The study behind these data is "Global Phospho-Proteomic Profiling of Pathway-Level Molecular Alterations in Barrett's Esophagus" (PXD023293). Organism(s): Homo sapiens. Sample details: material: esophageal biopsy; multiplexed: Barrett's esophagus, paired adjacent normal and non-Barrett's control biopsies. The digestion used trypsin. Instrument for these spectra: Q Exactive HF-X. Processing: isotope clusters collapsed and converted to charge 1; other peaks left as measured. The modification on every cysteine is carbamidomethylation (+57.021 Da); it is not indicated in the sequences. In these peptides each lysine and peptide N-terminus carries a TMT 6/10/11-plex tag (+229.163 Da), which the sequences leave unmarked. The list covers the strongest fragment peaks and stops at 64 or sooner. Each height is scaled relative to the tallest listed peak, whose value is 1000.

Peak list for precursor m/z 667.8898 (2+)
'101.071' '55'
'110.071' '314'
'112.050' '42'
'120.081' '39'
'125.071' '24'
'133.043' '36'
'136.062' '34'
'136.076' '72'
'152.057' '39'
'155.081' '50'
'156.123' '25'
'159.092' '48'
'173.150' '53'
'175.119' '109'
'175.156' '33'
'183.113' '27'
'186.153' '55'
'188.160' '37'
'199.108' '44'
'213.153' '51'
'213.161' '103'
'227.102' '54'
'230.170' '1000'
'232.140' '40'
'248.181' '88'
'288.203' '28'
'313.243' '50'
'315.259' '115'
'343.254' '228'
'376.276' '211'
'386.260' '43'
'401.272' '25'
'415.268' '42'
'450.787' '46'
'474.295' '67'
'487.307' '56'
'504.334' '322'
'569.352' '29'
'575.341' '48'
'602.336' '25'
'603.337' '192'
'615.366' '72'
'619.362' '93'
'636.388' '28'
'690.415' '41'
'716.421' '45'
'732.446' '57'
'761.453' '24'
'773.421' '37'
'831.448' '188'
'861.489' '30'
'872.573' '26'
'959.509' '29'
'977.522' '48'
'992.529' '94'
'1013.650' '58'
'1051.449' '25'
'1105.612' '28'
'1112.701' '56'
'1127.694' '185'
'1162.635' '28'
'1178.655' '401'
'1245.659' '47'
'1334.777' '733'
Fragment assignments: 101.071 (imm Q), 230.170 (cleaved tag), 315.259 (a1+), 343.254 (b1+), 376.276 (y1+), 474.295 (b2+), 487.307 (y2-NH3+), 504.334 (y2+), 575.341 (a3+), 602.336 (y3-NH3+), 603.337 (b3+), 619.362 (y3+), 716.421 (b4+), 732.446 (y4+), 831.448 (b5+), 861.489 (y5+), 959.509 (b6+), 992.529 (y6+), 1334.777 (precursor+)
Putative IDs:
1. LMEIDQK [0.99]
Calculated mass: 1333.7681 Da
Error: -2.3 ppm
Bonds covered: 6 of 6
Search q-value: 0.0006
From protein: Engulfment and cell motility protein 1 (ELMO1, Q92556)
Protein positions: 21-27
Species: Homo sapiens
Observed mass: 1333.765 Da
Residues whose order the peaks leave open: none